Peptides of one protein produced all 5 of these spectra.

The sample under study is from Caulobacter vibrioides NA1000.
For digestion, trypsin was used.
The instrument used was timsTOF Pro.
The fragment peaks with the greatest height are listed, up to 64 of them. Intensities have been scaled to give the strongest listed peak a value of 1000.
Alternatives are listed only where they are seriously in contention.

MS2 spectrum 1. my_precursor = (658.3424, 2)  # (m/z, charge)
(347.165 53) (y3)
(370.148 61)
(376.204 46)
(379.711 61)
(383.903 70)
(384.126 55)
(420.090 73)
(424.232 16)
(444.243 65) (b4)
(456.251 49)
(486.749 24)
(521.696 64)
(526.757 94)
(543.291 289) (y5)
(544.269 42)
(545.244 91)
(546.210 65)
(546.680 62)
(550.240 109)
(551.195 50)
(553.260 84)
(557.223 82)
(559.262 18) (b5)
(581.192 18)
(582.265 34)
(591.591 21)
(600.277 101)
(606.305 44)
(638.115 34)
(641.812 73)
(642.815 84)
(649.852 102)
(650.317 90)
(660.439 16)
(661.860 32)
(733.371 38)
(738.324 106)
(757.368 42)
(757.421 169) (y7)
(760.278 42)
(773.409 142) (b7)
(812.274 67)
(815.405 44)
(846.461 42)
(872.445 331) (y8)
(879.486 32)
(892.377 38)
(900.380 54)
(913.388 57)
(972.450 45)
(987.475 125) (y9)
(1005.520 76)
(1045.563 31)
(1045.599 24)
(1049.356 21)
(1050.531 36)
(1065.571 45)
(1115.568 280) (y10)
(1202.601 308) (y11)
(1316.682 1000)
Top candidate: ISKDN(deam)TLPVGDR (0.99)

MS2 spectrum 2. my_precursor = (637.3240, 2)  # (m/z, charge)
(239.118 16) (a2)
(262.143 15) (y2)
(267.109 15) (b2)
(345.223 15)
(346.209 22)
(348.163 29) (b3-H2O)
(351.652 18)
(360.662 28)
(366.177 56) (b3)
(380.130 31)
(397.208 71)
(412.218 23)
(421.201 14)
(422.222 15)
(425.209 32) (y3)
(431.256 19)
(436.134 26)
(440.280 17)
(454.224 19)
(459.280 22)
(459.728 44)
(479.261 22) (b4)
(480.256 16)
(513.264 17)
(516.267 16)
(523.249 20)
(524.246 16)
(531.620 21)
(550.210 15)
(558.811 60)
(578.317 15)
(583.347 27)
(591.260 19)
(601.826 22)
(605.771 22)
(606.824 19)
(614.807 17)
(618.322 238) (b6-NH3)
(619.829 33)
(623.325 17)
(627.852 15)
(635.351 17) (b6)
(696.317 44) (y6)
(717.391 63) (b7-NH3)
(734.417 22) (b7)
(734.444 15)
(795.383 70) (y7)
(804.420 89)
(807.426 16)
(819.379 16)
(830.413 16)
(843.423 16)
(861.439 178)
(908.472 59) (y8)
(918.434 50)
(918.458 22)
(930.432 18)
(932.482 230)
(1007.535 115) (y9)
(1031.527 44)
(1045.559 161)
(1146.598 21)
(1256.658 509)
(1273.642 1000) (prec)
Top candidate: HQ(deam)VLVGVDYDK (0.98)

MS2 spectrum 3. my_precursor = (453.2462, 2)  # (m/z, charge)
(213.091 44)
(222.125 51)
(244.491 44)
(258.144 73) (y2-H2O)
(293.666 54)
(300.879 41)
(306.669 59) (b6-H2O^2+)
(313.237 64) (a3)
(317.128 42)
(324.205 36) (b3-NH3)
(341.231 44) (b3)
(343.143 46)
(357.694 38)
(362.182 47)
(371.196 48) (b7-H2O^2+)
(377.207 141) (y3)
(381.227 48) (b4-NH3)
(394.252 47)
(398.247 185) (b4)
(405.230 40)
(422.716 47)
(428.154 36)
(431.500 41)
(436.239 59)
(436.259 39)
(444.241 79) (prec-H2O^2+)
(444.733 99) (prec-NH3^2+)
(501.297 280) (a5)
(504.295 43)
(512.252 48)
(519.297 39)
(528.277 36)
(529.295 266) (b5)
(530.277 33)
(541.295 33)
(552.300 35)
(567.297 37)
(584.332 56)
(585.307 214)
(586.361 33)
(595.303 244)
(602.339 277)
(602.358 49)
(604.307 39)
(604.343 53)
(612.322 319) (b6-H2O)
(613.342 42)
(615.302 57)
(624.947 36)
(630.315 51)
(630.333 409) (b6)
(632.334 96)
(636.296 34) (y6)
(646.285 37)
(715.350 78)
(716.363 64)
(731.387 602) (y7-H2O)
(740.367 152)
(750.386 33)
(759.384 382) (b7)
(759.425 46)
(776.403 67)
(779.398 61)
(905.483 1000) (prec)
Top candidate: RLAGMTEK (0.98)

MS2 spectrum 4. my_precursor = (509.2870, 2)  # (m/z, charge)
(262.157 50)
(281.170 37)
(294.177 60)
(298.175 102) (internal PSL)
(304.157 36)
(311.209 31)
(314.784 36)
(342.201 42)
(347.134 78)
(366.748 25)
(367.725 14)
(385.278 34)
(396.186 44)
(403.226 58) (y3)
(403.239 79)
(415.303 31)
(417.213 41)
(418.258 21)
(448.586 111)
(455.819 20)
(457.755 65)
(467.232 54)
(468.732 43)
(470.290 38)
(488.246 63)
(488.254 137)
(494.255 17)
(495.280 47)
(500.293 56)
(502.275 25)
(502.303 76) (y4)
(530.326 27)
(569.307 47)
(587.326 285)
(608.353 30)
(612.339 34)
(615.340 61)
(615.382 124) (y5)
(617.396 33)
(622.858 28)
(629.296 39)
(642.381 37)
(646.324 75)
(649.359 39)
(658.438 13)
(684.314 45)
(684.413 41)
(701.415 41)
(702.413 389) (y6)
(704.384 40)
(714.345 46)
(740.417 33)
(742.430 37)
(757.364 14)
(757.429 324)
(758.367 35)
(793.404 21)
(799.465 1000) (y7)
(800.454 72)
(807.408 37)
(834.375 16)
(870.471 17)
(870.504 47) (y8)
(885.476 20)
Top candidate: FAPSLVIDR (0.99)

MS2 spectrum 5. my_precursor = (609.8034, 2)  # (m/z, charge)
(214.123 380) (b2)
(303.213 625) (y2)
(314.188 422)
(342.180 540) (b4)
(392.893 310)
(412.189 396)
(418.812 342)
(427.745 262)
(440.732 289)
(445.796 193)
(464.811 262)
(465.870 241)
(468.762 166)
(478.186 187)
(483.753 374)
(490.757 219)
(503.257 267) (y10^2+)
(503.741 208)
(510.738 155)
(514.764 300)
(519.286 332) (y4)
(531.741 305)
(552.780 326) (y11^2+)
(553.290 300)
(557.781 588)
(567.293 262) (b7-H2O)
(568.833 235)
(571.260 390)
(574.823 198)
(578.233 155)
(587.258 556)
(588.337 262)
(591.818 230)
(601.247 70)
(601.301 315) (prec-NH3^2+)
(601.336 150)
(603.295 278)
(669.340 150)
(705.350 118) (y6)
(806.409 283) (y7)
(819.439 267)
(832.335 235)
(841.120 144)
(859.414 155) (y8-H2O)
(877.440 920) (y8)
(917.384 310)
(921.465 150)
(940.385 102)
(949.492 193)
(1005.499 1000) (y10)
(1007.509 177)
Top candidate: NVGAATADTDKR (0.99)

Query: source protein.
Ferrichrome-iron receptor (CCNA_01856, A0A0H3C999).

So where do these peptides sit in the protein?
RLAGMTEK (242-249), FAPSLVIDR (301-309), HQVLVGVDYDK (400-410), NVGAATADTDKR (484-495), ISKDNTLPVGDR (615-626).

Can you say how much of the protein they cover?
Together they cover 52 out of 732 residues (7%).